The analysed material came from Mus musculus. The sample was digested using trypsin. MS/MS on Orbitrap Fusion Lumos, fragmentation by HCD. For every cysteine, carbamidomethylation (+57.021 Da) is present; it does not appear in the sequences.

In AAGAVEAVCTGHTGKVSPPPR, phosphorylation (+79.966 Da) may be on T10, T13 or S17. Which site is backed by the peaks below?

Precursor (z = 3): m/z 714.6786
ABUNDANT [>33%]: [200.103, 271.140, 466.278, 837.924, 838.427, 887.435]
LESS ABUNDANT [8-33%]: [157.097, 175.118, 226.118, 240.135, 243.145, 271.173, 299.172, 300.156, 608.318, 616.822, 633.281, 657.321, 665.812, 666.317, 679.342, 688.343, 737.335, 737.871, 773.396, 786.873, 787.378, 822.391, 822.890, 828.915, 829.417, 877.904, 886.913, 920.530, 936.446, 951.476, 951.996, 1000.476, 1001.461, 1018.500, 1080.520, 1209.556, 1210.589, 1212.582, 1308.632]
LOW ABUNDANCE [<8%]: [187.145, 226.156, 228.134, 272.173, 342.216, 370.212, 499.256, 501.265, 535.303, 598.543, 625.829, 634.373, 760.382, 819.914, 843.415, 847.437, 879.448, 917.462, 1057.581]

The peptide is AAGAVEAVCTGHTGKVS(ph)PPPR; the site is S17. The signal assigned to y5 at 633.281 and y8 at 917.462 is compatible with S17 and not with T13. The fragment evidence, y5 at 633.281, y9 at 1018.500 and y11 at 1212.582, agrees with S17 but not with T10.

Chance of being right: 99%
Ion assignments:
y1: 175.118
b3: 200.103
int(GAV): 228.134
a4: 243.145
b4: 271.140
y2: 272.173
int(AGAV): 299.172
int(AVE): 300.156
a5: 342.216
b5: 370.212
y4: 466.278
b6: 499.256
y5-H3PO4: 535.303
y5: 633.281
y6-H3PO4: 634.373
y12²⁺: 657.321
y13-H3PO4²⁺: 688.343
y13²⁺: 737.335
y15-H3PO4²⁺: 773.396
y14²⁺: 786.873
y14²⁺ isotope: 787.378
y15²⁺: 822.391
y15²⁺ isotope: 822.890
y16-H3PO4²⁺: 837.924
b18-H3PO4²⁺: 838.427
y7-NH3: 843.415
y16-H2O²⁺: 877.904
y16²⁺: 886.913
y8: 917.462
y9-H3PO4: 920.530
y17²⁺: 936.446
y19-H3PO4²⁺: 951.476
y19²⁺: 1000.476
y9: 1018.500
y10-H3PO4: 1057.581
y11: 1212.582